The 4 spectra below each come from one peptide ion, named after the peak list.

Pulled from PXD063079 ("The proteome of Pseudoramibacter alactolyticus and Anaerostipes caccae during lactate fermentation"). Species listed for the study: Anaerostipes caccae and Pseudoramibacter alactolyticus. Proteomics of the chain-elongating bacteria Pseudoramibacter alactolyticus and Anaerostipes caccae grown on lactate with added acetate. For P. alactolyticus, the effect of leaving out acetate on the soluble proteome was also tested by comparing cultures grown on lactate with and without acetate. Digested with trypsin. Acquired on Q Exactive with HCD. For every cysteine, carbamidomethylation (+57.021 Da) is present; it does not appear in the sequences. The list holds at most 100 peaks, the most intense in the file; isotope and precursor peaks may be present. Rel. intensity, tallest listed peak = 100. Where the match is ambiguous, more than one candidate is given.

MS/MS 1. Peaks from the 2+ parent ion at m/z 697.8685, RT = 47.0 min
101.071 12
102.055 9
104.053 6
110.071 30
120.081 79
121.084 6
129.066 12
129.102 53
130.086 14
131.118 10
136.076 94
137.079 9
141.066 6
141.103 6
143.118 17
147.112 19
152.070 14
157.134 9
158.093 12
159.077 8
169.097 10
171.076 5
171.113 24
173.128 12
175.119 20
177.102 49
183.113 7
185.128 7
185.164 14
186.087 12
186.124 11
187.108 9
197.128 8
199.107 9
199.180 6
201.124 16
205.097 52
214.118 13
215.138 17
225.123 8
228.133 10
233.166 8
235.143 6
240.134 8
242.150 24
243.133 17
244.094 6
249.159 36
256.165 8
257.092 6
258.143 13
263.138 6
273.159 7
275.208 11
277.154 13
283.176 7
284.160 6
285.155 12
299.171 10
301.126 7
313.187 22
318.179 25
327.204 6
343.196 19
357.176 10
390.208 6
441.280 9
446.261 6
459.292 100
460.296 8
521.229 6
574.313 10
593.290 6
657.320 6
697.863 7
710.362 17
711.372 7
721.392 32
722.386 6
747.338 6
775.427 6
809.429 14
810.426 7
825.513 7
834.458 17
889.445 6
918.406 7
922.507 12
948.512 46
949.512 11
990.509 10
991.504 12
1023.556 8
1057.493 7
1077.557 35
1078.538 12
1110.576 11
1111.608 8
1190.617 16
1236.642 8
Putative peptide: GFLENLFDPSKK
Certainty: 99%
Annotated peaks: 459.292 = y4+ | 120.081 = imm(F) | 129.102 = y1-H2O+ | 205.097 = b2+ | 177.102 = a2+ | 948.512 = y8+ | 1077.557 = y9+ | 721.392 = y6+ | 318.179 = b3+ | 313.187 = PSK internal | 147.112 = y1+ | 834.458 = y7+ | 1190.617 = y10+ | 130.086 = y1-NH3+ | 949.512 = y8+ M+1 | 275.208 = y2+ | 357.176 = LEN internal | 574.313 = y5+ | 441.280 = y4-H2O+ | 102.055 = imm(E) | 460.296 = y4+ M+1 | 697.863 = parent++ | 121.084 = imm(F) M+1 | 657.320 = b6-NH3+

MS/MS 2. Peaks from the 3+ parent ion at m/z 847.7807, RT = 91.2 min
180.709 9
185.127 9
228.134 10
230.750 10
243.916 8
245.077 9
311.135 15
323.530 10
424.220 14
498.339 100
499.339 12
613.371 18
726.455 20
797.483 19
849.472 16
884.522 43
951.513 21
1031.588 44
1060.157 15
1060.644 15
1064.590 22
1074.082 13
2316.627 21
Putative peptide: AIVNDPEVLLMDEAFSALDPLIR
Certainty: 90%
Annotated peaks: 498.339 = y4+ | 1031.588 = y9+ | 884.522 = y8+ | 1064.590 = b10+ | 951.513 = b9+ | 726.455 = y6+ | 797.483 = y7+ | 613.371 = y5+ | 499.339 = y4+ M+1 | 245.077 = DE internal | 185.127 = b2+

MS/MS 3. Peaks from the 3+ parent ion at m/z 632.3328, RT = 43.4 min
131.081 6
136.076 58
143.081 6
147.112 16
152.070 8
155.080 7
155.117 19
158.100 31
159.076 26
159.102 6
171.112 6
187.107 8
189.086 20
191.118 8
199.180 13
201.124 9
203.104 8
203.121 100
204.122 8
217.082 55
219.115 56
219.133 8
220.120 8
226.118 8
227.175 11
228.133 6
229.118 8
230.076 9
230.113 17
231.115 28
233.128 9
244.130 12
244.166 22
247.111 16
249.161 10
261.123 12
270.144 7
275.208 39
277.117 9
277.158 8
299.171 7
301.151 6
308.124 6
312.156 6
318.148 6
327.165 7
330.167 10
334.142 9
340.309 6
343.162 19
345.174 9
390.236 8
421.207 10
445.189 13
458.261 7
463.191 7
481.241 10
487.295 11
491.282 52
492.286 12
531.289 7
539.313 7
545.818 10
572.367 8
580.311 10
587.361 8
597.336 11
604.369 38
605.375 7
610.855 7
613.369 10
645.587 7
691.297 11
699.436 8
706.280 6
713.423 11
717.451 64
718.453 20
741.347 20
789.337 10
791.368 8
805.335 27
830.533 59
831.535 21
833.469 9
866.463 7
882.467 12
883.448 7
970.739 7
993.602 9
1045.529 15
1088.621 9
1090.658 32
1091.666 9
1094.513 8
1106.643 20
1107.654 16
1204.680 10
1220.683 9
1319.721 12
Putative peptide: M[Oxidation]VSELDNPYILITDKK
Certainty: 99%
Annotated peaks: 717.451 = y6+ | 830.533 = y7+ | 136.076 = imm(Y) | 219.115 = a2+ | 491.282 = y4+ | 275.208 = y2+ | 604.369 = y5+ | 1090.658 = y9+ | 805.335 = b7+ | 831.535 = y7+ M+1 | 718.453 = y6+ M+1 | 343.162 = LDN internal | 247.111 = b2+ | 147.112 = y1+ | 445.189 = SELD internal | 492.286 = y4+ M+1 | 1319.721 = y11+ | 691.297 = b6+ | 487.295 = PYIL internal | 1204.680 = y10+ | 330.167 = SEL internal | 993.602 = y8+ | 1091.666 = y9+ M+1 | 334.142 = b3+ | 345.174 = TDK internal | 699.436 = y6-H2O+ | 220.120 = a2+ M+1 | 390.236 = y3+ | 187.107 = y3-NH3++ | 458.261 = ITDK internal | 605.375 = y5+ M+1 | 463.191 = b4+ | 327.165 = TDK-H2O internal | 270.144 = b3-CH4SO+ | 312.156 = SEL-H2O internal

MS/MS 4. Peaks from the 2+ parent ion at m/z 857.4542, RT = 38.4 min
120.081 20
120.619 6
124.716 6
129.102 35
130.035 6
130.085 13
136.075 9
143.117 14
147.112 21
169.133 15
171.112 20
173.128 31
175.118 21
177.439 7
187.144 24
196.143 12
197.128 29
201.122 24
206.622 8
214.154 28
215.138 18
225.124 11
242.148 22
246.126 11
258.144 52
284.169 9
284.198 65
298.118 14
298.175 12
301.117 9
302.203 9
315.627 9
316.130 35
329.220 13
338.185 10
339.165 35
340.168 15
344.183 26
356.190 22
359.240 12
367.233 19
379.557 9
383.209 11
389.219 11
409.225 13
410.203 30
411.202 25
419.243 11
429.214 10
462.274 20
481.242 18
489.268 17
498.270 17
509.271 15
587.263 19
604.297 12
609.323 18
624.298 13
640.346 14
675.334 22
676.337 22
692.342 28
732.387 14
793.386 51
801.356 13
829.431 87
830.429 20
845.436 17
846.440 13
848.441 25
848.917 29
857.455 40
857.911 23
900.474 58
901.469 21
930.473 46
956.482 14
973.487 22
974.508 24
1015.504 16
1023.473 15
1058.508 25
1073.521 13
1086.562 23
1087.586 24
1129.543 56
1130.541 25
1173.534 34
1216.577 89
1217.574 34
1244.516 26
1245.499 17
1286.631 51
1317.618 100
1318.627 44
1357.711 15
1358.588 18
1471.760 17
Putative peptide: IGILTSGGDAPGMNAAIR
Certainty: 99%
Annotated peaks: 1317.618 = y14+ | 1216.577 = y13+ | 829.431 = y8+ | 284.198 = b3+ | 900.474 = y9+ | 1129.543 = y12+ | 1318.627 = y14+ M+1 | 857.455 = parent++ | 1217.574 = y13+ M+1 | 1130.541 = y12+ M+1 | 848.441 = parent-H2O++ | 175.118 = y1+ | 830.429 = y8+ M+1 | 171.112 = b2+ | 1015.504 = y10+ | 143.117 = a2+ | 732.387 = y7+ | 359.240 = y3+ | 301.117 = GGDA internal